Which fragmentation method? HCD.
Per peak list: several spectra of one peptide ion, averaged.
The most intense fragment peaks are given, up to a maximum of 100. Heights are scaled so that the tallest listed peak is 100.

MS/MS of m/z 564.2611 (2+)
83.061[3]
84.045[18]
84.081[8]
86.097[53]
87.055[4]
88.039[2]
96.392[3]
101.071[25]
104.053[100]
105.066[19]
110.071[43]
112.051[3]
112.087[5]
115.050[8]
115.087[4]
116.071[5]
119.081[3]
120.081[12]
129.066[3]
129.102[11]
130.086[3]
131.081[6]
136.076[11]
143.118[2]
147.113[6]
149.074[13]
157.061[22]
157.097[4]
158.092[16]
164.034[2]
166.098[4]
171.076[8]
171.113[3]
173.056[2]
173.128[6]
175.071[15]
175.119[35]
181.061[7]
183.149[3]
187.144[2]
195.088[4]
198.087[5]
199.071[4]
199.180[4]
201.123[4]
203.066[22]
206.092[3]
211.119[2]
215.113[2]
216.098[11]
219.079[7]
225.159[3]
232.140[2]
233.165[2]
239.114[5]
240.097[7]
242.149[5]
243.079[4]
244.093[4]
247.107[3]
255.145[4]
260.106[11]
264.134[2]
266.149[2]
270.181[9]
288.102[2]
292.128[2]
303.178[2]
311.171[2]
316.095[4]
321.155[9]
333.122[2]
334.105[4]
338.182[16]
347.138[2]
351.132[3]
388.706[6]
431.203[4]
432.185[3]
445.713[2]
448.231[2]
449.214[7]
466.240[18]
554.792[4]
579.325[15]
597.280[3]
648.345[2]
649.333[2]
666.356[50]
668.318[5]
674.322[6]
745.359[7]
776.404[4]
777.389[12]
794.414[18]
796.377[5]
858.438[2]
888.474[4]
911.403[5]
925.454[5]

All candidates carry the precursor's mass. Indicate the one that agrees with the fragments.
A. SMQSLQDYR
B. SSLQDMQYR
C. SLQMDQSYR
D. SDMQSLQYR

Which one? D, SDMQSLQYR. b and y ions with a match: 4 for A, 5 for B, 4 for C and 9 for D.

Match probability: 99%
Fragment annotation: 84.045 immonium Q-17 | 86.097 immonium L/I | 88.039 immonium D | 101.071 immonium Q | 104.053 immonium M | 112.087 immonium R-17 | 136.076 immonium Y | 158.092 y1-17 | 173.128 int. SL-28 | 175.071 a2 | 175.119 y1 | 198.087 int. QS-18 | 201.123 int. SL | 203.066 b2 | 216.098 int. QS | 242.149 int. LQ | 260.106 int. MQ | 264.134 int. QY-28 | 292.128 int. QY | 316.095 b3-18 | 321.155 y2-17 | 334.105 b3 | 338.182 y2 | 347.138 int. MQS | 388.706 y6-18^2 | 448.231 y3-18 | 449.214 y3-17 | 466.240 y3 | 579.325 y4 | 648.345 y5-18 | 649.333 y5-17 | 666.356 y5 | 776.404 y6-18 | 777.389 y6-17 | 794.414 y6 | 925.454 y7